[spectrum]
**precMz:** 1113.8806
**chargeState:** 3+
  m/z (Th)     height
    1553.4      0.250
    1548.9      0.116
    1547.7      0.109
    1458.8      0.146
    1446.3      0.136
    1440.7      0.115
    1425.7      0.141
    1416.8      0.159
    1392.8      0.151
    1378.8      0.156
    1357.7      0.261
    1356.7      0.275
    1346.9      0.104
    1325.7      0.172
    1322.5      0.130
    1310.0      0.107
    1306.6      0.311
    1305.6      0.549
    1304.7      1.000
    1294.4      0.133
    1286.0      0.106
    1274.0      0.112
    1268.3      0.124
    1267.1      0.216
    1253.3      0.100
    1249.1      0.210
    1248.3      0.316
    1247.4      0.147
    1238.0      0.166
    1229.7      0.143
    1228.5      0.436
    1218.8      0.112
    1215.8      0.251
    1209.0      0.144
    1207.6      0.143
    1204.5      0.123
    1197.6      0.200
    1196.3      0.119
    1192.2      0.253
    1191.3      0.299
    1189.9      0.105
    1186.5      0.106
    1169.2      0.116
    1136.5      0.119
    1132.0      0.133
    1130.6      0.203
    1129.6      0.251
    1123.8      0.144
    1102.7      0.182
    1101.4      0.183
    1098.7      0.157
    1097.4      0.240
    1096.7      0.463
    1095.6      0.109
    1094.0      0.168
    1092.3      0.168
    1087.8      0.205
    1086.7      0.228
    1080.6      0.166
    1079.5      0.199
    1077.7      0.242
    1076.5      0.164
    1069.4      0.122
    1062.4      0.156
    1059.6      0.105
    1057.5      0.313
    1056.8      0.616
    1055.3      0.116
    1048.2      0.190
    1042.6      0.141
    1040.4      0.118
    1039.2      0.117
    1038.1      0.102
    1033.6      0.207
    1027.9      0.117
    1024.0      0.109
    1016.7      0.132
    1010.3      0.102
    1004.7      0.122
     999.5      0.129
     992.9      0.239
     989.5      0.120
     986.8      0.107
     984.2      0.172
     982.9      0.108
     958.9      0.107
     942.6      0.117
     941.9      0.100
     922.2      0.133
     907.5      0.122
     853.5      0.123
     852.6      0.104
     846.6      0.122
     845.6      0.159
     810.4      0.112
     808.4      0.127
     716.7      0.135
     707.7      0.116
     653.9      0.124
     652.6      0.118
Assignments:
989.5 y9
1076.5 y10
1207.6 y11
1304.7 y12
1547.7 y14
1056.8 y19^2
1191.3 y22^2
1248.3 y23^2
845.6 b7
1129.6 b10
1228.5 b11
1356.7 b12
1130.6 b10+i
1229.7 b11+i
1305.6 y12+i
1357.7 b12+i
1548.9 y14+i
Assignment: LDLNEFINGIVQTYTADQPMSDDEVLTVAK 0.90
Formula: C146H231N35O52S | Calculated monoisotopic mass: 3338.6228 Da | Explained intensity: 29% | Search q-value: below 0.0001

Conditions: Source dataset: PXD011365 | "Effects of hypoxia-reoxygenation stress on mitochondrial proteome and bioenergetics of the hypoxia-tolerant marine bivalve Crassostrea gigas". Organism of origin: Magallana gigas. The sample: material: gill mitochondria; extract: phosphoprotein-enriched mitochondrial proteins. Protease for the digest: trypsin. Low-resolution MS/MS; allow 0.5 m/z on fragment masses.